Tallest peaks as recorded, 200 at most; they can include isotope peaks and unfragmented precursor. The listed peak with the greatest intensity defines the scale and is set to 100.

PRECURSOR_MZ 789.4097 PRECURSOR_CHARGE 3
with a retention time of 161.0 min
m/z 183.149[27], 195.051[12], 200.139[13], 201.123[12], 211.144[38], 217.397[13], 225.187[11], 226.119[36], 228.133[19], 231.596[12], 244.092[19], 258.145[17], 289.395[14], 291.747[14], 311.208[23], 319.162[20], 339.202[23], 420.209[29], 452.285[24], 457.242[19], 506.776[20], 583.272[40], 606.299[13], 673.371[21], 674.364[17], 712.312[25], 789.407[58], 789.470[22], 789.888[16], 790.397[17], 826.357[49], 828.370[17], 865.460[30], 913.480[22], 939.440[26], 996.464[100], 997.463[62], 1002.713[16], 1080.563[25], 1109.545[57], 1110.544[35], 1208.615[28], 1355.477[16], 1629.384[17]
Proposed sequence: GAPLIGASAGYTVVLGINEYTGDK
Est. probability: 99%
Alternatives: -
Modifications: none
Chemical formula: C106H168N26O35
Calculated mass: 2365.2165 Da
Precursor mass error: -3.9 ppm
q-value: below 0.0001
Organism: Chlorobaculum tepidum
Precursor neutral mass: 2365.207 Da
Residues whose order the peaks leave open: G1-P3, G6-V13, G22-K24
Assignments: 183.149 = internal PL-CO; 200.139 = internal IN-CO; 201.123 = internal TV; 211.144 = internal PL; 226.119 = b3; 228.133 = internal IN; 244.092 = internal NE; 311.208 = a4; 319.162 = y3; 339.202 = b4; 420.209 = y4; 452.285 = b5; 583.272 = y5; 712.312 = y6; 789.407 = precursor(3+); 826.357 = y7; 939.440 = y8; 996.464 = y9; 997.463 = y9+i; 1109.545 = y10; 1110.544 = y10+i; 1208.615 = y11

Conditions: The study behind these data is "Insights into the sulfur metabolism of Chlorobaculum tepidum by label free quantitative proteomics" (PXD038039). The sample is from Chlorobaculum tepidum TLS. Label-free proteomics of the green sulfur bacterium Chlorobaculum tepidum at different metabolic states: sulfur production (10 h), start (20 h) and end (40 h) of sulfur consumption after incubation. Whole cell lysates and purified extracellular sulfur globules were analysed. Sample conditions: material: whole cell lysate; time: 40 hours post incubation. The digest was prepared with trypsin. Precursor fragmentation: HCD.